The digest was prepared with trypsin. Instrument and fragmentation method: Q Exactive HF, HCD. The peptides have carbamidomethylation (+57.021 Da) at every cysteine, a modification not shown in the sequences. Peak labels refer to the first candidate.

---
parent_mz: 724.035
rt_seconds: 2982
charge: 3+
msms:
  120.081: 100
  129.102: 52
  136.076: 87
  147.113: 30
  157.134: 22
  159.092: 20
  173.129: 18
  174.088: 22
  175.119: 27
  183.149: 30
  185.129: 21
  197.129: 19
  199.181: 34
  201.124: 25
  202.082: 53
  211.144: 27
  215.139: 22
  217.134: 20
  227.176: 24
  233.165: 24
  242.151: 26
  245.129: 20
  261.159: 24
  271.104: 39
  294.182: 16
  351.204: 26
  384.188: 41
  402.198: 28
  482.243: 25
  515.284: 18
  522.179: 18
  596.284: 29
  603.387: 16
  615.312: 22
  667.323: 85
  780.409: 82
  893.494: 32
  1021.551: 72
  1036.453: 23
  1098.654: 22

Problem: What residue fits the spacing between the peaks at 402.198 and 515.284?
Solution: A residue mass of 113.084, that of leucine or isoleucine (L/I), matches the observed gap of 113.086.

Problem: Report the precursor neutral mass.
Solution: By the relation M = (m/z − 1.00728) × 3, M is 2169.083 Da.

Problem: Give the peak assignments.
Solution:
147.113: y1 +K
294.182: y2 +F
351.204: y3 +G
482.243: y4 +M
596.284: y5 +N
667.323: y6 +A
780.409: y7 +I
893.494: y8 +I
1021.551: y10 +GA
202.082: b2 +NS
402.198: b4 +SL
515.284: b5 +I
1036.453: b9
129.102: y1-H2O
271.104: b3-H2O
384.188: b4-H2O
174.088: a2
157.134: int. AI-CO
173.129: int. SL-CO
185.129: int. AI
199.181: int. LI-CO
201.124: int. SL
227.176: int. LI
242.151: int. IGA
120.081: immonium F
136.076: immonium Y

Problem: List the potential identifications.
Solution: NSSLIYDNEIGAIIANMGFK, very strong, 99%

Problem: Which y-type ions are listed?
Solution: y1, y2, y3, y4, y5, y6, y7, y8 and y10.

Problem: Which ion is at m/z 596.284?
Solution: m/z 596.284 = y5; the last 5 residues (NMGFK), charge 1+.